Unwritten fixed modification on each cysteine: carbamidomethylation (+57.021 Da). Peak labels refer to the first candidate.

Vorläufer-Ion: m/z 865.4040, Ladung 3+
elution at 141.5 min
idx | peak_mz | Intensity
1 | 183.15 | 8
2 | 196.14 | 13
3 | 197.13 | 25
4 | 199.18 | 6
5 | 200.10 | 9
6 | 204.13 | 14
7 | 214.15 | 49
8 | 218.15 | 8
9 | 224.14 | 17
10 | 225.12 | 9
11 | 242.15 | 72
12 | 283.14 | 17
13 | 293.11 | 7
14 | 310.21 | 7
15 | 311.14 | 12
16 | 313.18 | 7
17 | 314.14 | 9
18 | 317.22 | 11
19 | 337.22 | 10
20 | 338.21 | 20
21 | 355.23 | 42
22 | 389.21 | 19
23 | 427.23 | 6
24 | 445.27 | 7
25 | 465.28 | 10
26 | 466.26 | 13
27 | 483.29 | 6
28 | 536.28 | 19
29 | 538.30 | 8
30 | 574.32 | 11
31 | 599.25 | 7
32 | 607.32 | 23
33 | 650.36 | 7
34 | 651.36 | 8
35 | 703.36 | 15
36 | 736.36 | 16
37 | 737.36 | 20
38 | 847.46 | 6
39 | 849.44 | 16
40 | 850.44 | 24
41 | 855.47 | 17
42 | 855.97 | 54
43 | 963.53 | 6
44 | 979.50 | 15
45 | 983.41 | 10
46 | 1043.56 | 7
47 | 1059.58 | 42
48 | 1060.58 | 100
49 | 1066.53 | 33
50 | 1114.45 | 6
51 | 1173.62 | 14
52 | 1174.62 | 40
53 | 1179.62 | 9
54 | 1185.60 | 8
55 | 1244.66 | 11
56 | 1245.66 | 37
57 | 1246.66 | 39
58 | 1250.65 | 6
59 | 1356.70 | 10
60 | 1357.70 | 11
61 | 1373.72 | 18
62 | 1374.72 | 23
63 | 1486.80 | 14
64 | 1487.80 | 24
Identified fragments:
  204.13 y2
  317.22 y3
  445.27 y4
  574.32 y5
  703.36 y6
  979.50 y8
  1066.53 y9
  1179.62 y10
  1250.65 y11
  311.14 b2
  983.41 b9
  1114.45 b10
  283.14 a2
What it could be:
1. YFTQGNSANMTEALSLYEEQLGK, probability 90%
Chemical formula: C113H172N28O40S; Calculated monoisotopic mass: 2593.2006 Da; Share of listed intensity explained: 14%; Protein: Spermine synthase (SMS, A0A671TST9); Order taken from the database: Y1-F2, T3-N9, T11-E12, L16-Y17, G22-K23

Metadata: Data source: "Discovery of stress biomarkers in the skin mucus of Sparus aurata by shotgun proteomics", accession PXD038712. The sample comes from Sparus aurata. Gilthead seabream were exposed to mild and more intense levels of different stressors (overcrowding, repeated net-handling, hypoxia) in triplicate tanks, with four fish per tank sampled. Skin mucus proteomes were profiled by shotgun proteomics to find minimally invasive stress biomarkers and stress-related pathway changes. Sample details: material: skin mucus; treatment: hypoxia. The digest was prepared with trypsin. Data were collected on Q Exactive.